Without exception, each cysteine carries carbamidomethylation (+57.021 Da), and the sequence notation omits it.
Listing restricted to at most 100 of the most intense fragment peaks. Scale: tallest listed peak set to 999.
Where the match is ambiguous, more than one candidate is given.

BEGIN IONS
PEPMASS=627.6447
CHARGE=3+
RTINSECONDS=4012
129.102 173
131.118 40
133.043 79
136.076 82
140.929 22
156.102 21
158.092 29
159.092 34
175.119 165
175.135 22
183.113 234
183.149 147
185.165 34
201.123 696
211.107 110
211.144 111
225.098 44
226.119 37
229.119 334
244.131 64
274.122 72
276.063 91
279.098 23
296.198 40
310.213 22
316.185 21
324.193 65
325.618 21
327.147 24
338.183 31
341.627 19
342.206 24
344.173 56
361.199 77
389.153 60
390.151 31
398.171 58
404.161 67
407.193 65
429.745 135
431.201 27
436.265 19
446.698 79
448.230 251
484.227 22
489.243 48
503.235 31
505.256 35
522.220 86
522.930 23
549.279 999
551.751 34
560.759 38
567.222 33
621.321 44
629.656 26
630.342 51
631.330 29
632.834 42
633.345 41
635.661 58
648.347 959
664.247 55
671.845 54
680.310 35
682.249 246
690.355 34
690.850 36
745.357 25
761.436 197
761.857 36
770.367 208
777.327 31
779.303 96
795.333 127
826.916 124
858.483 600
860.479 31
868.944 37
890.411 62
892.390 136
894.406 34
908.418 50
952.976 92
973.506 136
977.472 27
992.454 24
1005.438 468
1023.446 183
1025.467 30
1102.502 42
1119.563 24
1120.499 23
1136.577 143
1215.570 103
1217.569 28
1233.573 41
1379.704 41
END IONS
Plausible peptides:
1. EVICDKYDPLVTSWR: 99%
Modifications: only the fixed ones
Monoisotopic mass: 1879.9138 Da
Precursor error: -0.8 ppm
Matched intensity: 75%
Bonds covered: 13 of 14
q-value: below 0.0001
Protein match: Sushi domain-containing protein (A0A8C4NNZ1)
Organism: Dicentrarchus labrax
Observed mass: 1879.912 Da
Ions assigned: imm(C(cam)) 133.04; imm(Y) 136.08; y1-NH3 158.09; imm(W) 159.09; y1 175.12; int. PL-CO 183.15; a2 201.12; b2-H2O 211.11; int. PL 211.14; b2 229.12; int. DK 244.13; int. IC 274.12; int. CD 276.06; int. YD 279.10; int. PLV 310.21; b3-H2O 324.19; b3 342.21; y2-NH3 344.17; y2 361.20; int. CDK 404.16; int. DKY 407.19; y7++ 429.75; y3-NH3 431.20; y3 448.23; b4-H2O 484.23; int. DKYD 522.22; y4 549.28; b9-H2O++ 551.75; b9++ 560.76; int. CDKY 567.22; y5-H2O 630.34; y10++ 632.83; y5 648.35; y11++ 690.36; y11++ isotope 690.85; b6 745.36; y6 761.44; y12-NH3++ 761.86; y12++ 770.37; y13++ 826.92; y7 858.48; b7-H2O 890.41; b7 908.42; y8 973.51; b8-H2O 1005.44; b8 1023.45; b9 1120.50; y9 1136.58; b10-H2O 1215.57; b10 1233.57; y11 1379.70

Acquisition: The origin of the sample is Dicentrarchus labrax. Experimental condition: material: blood serum. Protein cleavage by trypsin. MS/MS acquired on Orbitrap Exploris 480.